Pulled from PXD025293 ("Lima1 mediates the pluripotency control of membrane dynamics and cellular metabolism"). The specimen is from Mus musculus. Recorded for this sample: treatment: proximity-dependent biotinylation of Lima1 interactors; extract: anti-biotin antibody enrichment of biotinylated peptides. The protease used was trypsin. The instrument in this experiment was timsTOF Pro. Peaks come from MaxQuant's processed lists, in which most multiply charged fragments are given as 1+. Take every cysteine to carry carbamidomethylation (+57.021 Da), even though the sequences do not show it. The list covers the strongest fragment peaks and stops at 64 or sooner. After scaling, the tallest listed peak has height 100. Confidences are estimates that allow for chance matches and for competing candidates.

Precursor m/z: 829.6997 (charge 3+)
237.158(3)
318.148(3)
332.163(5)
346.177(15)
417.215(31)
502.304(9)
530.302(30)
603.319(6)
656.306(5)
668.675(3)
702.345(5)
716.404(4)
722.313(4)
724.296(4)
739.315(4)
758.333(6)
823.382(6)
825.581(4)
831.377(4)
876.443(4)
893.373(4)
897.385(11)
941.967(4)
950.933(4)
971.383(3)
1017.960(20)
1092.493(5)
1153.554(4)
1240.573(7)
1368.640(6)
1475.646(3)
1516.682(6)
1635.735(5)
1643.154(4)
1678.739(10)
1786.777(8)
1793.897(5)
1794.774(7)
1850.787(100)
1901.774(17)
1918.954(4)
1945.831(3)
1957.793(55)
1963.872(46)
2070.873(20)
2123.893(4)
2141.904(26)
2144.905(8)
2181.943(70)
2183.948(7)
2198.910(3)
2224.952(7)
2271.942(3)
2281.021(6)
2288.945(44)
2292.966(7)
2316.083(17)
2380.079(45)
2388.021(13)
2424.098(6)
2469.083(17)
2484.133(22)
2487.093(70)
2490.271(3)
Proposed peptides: {"VVM[Oxidation]ALGDYM[Dioxidation]GASCHACIGGTNVR": "40%"}
Precursor neutral mass: 2486.077 Da
Labelled peaks:
603.319  y6
716.404  y7
876.443  y8
893.373  y16^2
1957.793  y18
2070.873  y19
2141.904  y20
2288.945  y21
2388.021  y22
346.177  b3
417.215  b4
530.302  b5
702.345  b7
2123.893  y20-H2O
2224.952  y21-CH4SO
2271.942  y21-NH3
1092.493  b11-CH4SO
502.304  a5
2487.093  p
318.148  int(VM[Oxidation]A)
332.163  int(M[Oxidation]AL)